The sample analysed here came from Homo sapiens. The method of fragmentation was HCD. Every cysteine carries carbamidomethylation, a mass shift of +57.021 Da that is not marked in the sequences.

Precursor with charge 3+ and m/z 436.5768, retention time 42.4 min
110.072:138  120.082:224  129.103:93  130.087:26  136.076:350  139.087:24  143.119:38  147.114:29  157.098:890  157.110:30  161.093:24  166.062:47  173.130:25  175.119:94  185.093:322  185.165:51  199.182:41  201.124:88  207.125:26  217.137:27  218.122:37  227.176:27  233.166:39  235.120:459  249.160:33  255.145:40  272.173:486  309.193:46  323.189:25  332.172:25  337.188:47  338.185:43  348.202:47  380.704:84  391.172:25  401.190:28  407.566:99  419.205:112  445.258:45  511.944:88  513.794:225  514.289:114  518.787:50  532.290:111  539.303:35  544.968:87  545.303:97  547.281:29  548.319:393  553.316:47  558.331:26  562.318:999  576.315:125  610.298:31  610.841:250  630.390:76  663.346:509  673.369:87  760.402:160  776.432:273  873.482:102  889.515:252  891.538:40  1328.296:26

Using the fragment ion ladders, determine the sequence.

The 3+ precursor ion, m/z 436.5768, has neutral mass 1306.709 Da.

y series, read from the C-terminus, beginning at water plus a proton (19.018):
y1 175.119: +156.101 = R
y2 272.173: +97.054 = P
y4 548.319: +276.146 = maybe L/I + Y; order not shown
y5 663.346: +115.027 = D
y6 776.432: +113.086 = L/I
y7 889.515: +113.083 = L/I
Final y -> MH+: 418.20 = residues left unassigned

b series, N-terminal residue first, counted from a proton (1.007):
b2 185.093: +184.086 = maybe P + S; order not shown
b4 419.205: +234.112 = maybe A + Y, or F + S, or H + P; order not shown
b5 532.290: +113.085 = L/I
b7 760.402: +228.112 = maybe D + L/I, or E + V, or M + P; order not shown
b8 873.482: +113.080 = L/I
Going from the last b ion to the whole peptide (MH+ minus water): 416.22 = residues left unassigned

b 873.482 plus y 272.173 differs from the neutral mass plus two protons by 163.07 = Y

These steps get as far as {184.086}{234.112}LLDLYPR, leaving the gaps open. Any L could be I.

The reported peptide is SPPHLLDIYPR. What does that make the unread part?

184.086 = SP (calculated 184.085)
234.112 = PH (calculated 234.112)
Calculated mass 1306.703 Da; observed 1306.709 Da.

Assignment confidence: secure
Assignments: 110.07 (imm H), 136.08 (imm Y), 157.10 (a2), 157.11 (y1-H2O), 175.12 (y1), 185.09 (b2), 199.18 (internal-LL-CO), 207.13 (internal-PH-CO), 218.12 (y3^2), 227.18 (internal-LL), 235.12 (internal-PH), 255.15 (y2-NH3), 272.17 (y2), 323.19 (b6^2), 332.17 (internal-PPH), 348.20 (internal-PHL), 380.70 (b7^2), 401.19 (b4-H2O), 407.57 (y10^3), 419.21 (b4), 445.26 (y7^2), 513.79 (y8^2), 532.29 (b5), 548.32 (y4), 553.32 (y9-H2O^2), 562.32 (y9^2), 576.32 (internal-PHLLD), 610.84 (y10^2), 663.35 (y5), 673.37 (internal-PPHLLD), 760.40 (b7), 776.43 (y6), 873.48 (b8), 889.52 (y7)